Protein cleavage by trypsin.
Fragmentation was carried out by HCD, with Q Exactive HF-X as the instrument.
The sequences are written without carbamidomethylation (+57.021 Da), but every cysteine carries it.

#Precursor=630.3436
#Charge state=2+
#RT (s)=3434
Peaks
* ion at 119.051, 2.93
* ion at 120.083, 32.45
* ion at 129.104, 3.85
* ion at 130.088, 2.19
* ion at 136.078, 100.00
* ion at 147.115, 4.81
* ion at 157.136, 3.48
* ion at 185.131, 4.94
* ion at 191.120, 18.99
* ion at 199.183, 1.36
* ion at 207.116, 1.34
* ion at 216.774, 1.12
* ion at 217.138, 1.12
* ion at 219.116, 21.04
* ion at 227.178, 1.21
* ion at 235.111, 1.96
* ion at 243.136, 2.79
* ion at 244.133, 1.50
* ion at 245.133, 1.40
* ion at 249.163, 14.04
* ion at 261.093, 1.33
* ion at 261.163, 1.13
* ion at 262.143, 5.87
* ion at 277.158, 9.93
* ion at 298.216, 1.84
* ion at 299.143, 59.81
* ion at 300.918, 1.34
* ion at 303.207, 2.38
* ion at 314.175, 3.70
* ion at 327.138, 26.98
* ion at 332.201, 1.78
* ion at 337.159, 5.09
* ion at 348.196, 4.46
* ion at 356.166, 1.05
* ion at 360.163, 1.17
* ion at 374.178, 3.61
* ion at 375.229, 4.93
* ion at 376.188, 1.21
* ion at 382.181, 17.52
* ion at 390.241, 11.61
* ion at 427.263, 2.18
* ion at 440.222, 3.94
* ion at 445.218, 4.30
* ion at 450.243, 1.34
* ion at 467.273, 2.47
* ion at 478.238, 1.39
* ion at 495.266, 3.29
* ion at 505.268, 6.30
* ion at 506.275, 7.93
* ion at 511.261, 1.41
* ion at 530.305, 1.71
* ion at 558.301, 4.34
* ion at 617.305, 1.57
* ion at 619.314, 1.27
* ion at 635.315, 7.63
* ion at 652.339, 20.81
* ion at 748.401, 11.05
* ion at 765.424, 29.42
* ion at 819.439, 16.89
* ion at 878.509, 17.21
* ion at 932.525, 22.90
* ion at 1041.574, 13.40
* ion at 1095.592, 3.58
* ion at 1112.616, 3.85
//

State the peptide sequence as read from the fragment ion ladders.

The precursor at m/z 630.3436 with charge 2+ has a neutral mass of 1258.673 Da.

y ladder (C-terminus first), start = water + proton (19.018):
y1 147.115: +128.097 = K
y ion 303.207: +156.092 = a gap that fits R, or G + V (order open)
y ion 390.241: +87.034 = S
y ion 505.268: +115.027 = D
y ion 652.339: +147.071 = F
y ion 765.424: +113.085 = L/I
y ion 878.509: +113.085 = L/I
y ion 1041.574: +163.065 = Y
y ion 1112.616: +71.042 = A
Difference between MH+ and the last y ion: 147.06 = F

b series, N-terminal end first, starting from the mass of a proton (1.007):
b2 219.116: +218.109 = a gap that fits A + F (order open)
b3 382.181: +163.065 = Y
b4 495.266: +113.085 = L/I

Result: FAYLLFDS[156.092 Da]K, incomplete where a mass is shown. Leu and Ile weigh the same, so both are written L.

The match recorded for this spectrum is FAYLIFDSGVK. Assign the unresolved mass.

156.092 Da is GV, whose residues add up to 156.090.
Calculated mass 1258.660 Da; observed 1258.673 Da.

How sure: 99%
Fragment assignments:
  136.078 imm Y
  120.083 imm F
  765.424 y7
  219.116 b2
  652.339 y6
  191.120 a2
  382.181 b3
  878.509 y8
  249.163 internal-YL-CO
  1041.574 y9
  390.241 y4
  748.401 y7-NH3
  277.158 internal-YL
  635.315 y6-NH3
  505.268 y5
  147.115 y1
  348.196 internal-AYL
  1112.616 y10
  129.104 y1-H2O
  1095.592 y10-NH3
  495.266 b4
  467.273 a4
  303.207 y3
  130.088 y1-NH3
  235.111 internal-AY
  244.133 y5-H2O++
  199.183 internal-LI-CO
  207.116 internal-AY-CO
  227.178 internal-LI
  261.163 internal-IF
Likely interfering peptide: YYLAIEMLDK [z=2] - y2 262.143, b2 327.138, y3 375.229, b3 440.222, y4 506.275, b4 511.261, y7 819.439, y8 932.525